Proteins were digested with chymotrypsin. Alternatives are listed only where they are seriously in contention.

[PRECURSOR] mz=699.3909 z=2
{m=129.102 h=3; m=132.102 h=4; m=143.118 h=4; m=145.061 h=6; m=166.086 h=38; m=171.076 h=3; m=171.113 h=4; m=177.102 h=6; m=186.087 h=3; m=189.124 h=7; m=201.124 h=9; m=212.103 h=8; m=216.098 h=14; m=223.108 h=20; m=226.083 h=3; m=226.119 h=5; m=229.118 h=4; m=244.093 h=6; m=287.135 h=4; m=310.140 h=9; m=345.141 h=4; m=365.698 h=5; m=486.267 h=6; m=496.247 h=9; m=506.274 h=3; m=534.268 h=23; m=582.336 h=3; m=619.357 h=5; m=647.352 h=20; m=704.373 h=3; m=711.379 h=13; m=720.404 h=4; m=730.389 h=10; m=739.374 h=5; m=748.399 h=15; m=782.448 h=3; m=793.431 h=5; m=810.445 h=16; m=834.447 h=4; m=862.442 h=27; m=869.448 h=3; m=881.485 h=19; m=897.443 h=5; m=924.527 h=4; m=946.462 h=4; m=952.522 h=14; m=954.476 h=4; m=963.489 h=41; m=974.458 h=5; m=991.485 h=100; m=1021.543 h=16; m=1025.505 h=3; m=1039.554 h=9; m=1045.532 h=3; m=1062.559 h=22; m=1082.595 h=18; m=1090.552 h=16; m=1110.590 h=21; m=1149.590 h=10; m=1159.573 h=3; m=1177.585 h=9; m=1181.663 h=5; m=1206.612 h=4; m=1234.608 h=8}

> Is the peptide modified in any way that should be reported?
The answer is no.

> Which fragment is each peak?
y1 (132.102), y2-H2O (171.113), y2 (189.124), a2 (201.124), b2 (229.118), b4 (486.267), b6 (711.379), a7 (782.448), b7 (810.445), b8 (881.485), a9 (924.527), b9 (952.522), b10-H2O (1021.543), b10 (1039.554), a11 (1082.595), b11 (1110.590)

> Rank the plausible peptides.
DLTRPQVAASAVGL
ID confidence: very strong

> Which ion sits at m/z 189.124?
Ion y2 is the peak at m/z 189.124: the last 2 residues (GL), charge 1+.

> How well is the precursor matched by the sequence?
The theoretical value, m/z 699.3910, yields a relative error of -0.1 ppm.

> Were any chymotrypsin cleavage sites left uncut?
1, namely after L2.

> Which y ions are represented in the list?
y1 and y2.